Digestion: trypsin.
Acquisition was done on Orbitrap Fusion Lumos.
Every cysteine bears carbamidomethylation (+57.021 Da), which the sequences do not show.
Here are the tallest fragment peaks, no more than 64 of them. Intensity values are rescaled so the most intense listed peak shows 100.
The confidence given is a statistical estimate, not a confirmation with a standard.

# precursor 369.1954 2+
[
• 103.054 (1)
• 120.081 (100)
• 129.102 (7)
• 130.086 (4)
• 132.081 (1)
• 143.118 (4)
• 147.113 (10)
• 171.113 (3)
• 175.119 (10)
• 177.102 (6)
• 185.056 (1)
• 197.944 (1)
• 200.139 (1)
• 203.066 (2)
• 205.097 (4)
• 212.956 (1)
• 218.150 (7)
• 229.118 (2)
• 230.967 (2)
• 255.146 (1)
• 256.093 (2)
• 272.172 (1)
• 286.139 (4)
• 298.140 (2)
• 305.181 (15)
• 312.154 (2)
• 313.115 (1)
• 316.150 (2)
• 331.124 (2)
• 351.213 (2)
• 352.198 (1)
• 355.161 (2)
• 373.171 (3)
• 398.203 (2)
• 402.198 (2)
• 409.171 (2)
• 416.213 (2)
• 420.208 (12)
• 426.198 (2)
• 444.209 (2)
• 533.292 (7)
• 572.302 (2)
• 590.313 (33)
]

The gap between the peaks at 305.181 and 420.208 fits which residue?
Subtraction gives 115.027, which matches the residue mass of aspartate (D) (115.027).

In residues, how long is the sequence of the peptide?
Residues: 7.

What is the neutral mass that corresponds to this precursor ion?
736.376 Da, calculated as (m/z − 1.00728) × 2.

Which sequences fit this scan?
#1 FGLDSAK [0.99]

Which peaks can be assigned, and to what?
y1 +K = 147.113, y2 +A = 218.150, y3 +S = 305.181, y4 +D = 420.208, y5 +L = 533.292, y6 +G = 590.313, b2 +FG = 205.097, y1-H2O = 129.102, y1-NH3 = 130.086, y2-H2O = 200.139, y4-H2O = 402.198, y6-H2O = 572.302, a2 = 177.102, internal GL-CO = 143.118, internal GL = 171.113, internal DS-H2O = 185.056, internal DS = 203.066, internal LD = 229.118, internal GLD = 286.139, internal LDS-H2O = 298.140, internal LDS = 316.150, internal GLDS = 373.171, imm. F = 120.081

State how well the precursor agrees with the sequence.
Theory gives m/z 369.1951; the error is then +0.9 ppm.

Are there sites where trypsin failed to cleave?
Missed sites: 0.